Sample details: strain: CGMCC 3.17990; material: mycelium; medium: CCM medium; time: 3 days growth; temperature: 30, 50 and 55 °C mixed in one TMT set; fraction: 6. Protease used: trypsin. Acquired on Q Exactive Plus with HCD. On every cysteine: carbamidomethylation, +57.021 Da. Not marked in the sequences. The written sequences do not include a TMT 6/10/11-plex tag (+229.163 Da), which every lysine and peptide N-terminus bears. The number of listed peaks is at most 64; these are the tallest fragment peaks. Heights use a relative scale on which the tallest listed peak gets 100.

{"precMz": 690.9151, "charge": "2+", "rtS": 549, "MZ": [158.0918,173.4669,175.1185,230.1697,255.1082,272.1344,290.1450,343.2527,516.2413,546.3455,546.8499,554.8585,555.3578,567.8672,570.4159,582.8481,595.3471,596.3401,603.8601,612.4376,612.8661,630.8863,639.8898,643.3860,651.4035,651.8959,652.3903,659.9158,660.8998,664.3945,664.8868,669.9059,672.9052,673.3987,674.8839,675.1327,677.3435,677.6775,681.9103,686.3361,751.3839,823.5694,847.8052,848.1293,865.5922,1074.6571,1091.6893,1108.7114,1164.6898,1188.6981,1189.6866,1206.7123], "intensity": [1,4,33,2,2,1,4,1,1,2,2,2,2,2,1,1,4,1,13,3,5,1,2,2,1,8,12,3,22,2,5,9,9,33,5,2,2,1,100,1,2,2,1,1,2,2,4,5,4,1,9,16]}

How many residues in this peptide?
Number of residues: 9.

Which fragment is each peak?
y1-NH3: 158.0918
y1: 175.1185
tag ion: 230.1697
y2-H2O: 272.1344
y2: 290.1450
b1: 343.2527
y4: 516.2413
b7^2: 546.3455
b7^2+i: 546.8499
b8-NH3^2: 595.3471
b8^2: 603.8601
b3: 612.4376
precursor-H2O^2: 681.9103
y6-H2O: 751.3839
b5: 865.5922
b7-NH3: 1074.6571
b7: 1091.6893
b8-H2O: 1188.6981
b8-NH3: 1189.6866
b8: 1206.7123

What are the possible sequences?
1) LLRPRPEDR - 0.98

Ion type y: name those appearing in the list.
y1, y2 and y4.

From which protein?
calcium/calmodulin-dependent protein kinase (CTHT_0057770, G0SCM6, Chaetomium thermophilum), residues 258 to 266.